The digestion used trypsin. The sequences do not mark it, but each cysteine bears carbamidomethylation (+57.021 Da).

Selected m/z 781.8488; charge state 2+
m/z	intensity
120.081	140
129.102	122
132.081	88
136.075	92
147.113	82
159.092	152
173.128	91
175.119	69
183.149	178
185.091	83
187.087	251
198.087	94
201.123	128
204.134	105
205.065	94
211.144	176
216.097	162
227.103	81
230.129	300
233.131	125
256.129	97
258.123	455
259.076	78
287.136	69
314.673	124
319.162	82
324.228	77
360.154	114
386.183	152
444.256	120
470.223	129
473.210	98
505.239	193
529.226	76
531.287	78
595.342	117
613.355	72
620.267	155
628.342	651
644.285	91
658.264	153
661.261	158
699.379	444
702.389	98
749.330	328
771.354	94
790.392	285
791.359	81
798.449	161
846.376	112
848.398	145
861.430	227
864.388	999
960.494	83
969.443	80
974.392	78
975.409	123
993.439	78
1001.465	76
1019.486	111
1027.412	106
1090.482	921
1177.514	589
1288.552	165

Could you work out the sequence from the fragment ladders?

For the precursor at m/z 781.8488 in charge state 2+, the neutral mass is 1561.683 Da.

The y series is read from the C-terminus and starts from water plus a proton (19.018):
y1 147.113: +128.095 = K
y2 204.134: +57.021 = G
y3 319.162: +115.028 = D
y4 505.239: +186.077 = W
y5 620.267: +115.028 = D
y7 864.388: +244.121 = possibly F + P, or L/I + M (order not shown)
y8 993.439: +129.051 = E
y9 1090.482: +97.043 = P
y10 1177.514: +87.032 = S
From: last y ion; to: whole peptide (MH+); difference: 385.18 = a stretch that the mass alone does not identify

Reading from the N-terminal end, the b series starts at a proton (1.007):
b2 258.123: +257.116 = possibly A + W, or E + Q (order not shown)
b3 386.183: +128.060 = Q
b4 473.210: +87.027 = S

Putting the steps together: {257.116}QSPE{244.121}DWDGK. This is not a full sequence.

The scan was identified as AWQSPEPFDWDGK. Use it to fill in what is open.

Gap 257.116 -> AW (257.116)
Gap 244.121 -> PF (244.121)
Calculated mass 1561.684 Da; observed 1561.683 Da.

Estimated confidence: 99%
Assigned peaks: 147.113 y1, 204.134 y2, 319.162 y3, 505.239 y4, 620.267 y5, 864.388 y7, 993.439 y8, 1090.482 y9, 1177.514 y10, 258.123 b2, 386.183 b3, 473.210 b4, 129.102 y1-H2O, 749.330 y6-H2O, 846.376 y7-H2O, 975.409 y8-H2O, 1288.552 y11-NH3, 644.285 y11-H2O++, 230.129 a2, 185.091 int SP, 198.087 int QS-H2O, 216.097 int QS, 227.103 int PE, 360.154 int PFD, 661.261 int PFDWD, 120.081 immonium F, 159.092 immonium W